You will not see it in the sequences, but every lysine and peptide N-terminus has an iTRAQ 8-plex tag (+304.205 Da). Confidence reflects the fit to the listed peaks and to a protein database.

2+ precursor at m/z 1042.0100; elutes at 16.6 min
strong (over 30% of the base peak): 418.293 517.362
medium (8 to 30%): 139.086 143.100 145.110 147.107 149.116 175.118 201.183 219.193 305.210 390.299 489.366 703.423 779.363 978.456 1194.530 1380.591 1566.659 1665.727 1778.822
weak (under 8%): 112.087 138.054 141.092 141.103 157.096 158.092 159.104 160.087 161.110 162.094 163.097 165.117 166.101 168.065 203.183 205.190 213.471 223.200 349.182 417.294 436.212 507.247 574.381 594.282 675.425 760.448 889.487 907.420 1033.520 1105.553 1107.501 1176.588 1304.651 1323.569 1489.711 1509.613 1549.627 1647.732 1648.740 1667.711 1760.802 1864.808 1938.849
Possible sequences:
* LVGEGESEAQGQSASSSR (99%)
PTMs: only the fixed ones | Elemental formula: C76[13C]7H139N26[15N]O35 | Calculated monoisotopic mass: 2082.0132 Da | Mass error: -3.7 ppm | Bonds covered: 15 of 17 | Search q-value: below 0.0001 | Protein: Prefoldin subunit 2 (A0A3Q1I0W0) | Position in protein: 146-163
Labelled peaks:
mz,ion
175.118,y1
349.182,y3
436.212,y4
507.247,y5
594.282,y6
779.363,y8
907.420,y9
978.456,y10
1107.501,y11
1194.530,y12
1323.569,y13
1380.591,y14
1509.613,y15
1566.659,y16
1665.727,y17
418.293,b1
517.362,b2
574.381,b3
703.423,b4
760.448,b5
889.487,b6
1105.553,b8
1176.588,b9
1304.651,b10
1489.711,b12
158.092,y1-NH3
1549.627,y16-NH3
1647.732,y17-H2O
390.299,a1
489.366,a2
157.096,VG internal
112.087,imm(R-NH3)
305.210,intact tag
1648.740,y17-H2O M+1

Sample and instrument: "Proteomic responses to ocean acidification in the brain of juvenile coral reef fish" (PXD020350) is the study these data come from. The sample material stems from Acanthochromis polyacanthus. Digestion enzyme: trypsin. Instrument = Q Exactive HF.